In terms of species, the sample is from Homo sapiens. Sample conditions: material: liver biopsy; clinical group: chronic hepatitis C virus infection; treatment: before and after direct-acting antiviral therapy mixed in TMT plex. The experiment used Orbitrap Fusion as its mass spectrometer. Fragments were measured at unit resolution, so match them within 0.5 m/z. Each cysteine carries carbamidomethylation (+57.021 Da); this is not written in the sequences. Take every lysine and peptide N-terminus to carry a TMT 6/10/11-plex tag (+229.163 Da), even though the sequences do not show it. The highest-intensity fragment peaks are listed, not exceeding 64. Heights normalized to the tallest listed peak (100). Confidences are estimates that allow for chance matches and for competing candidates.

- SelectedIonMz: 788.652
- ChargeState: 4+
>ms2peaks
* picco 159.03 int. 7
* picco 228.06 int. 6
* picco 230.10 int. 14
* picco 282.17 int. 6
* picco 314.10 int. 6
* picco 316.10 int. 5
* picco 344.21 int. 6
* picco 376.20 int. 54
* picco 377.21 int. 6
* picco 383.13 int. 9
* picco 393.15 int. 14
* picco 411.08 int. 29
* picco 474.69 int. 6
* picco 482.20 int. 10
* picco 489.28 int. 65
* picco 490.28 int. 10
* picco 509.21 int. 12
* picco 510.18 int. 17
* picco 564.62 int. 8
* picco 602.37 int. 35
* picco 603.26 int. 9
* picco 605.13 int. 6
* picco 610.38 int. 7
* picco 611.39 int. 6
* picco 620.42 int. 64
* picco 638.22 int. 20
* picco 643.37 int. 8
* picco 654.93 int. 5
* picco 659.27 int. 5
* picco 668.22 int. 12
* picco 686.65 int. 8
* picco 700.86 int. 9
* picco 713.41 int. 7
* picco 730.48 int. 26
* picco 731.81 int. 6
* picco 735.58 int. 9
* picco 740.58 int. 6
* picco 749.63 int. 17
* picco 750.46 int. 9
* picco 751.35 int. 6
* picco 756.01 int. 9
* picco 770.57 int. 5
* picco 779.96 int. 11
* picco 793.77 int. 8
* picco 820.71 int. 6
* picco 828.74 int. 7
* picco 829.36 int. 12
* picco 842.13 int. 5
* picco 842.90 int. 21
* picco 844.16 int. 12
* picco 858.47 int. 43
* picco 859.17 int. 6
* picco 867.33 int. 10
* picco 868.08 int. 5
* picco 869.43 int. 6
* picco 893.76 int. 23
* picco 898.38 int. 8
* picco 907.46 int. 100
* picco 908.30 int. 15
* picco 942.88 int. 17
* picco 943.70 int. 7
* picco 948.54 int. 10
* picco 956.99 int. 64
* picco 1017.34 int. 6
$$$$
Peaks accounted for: 376.20 = y1 +K, 489.28 = y2 +L, 602.37 = y3 +L, 730.48 = y4 +Q, 829.36 = y5 +V, 620.42 = y9^2+, 344.21 = b1 +N, 948.54 = b6, 474.69 = b6^2+, 668.22 = b9^2+ +S(+79.97)GY, 842.90 = b11^2+ +YW, 907.46 = b12^2+ +E, 956.99 = b13^2+ +V, 713.41 = y4-NH3, 659.27 = b4-H2O, 509.21 = b7-H3PO4^2+, 700.86 = b10-H3PO4^2+, 793.77 = b11-H3PO4^2+, 858.47 = b12-H3PO4^2+, 316.10 = a1, 159.03 = imm W, 377.21 = y1 isotope, 490.28 = y2 isotope, 603.26 = y3 isotope
Putative IDs:
* NLGYRDS(+79.97)GYYWEVPPSEVQLLK: 99%
Matched intensity: 60%; Bond coverage: 11 of 21; Protein's organism: Homo sapiens; Measured neutral mass: 3150.579 Da; Residues the ladder does not order: L2-D6, S7-Y9, Y10-W11, P14-E17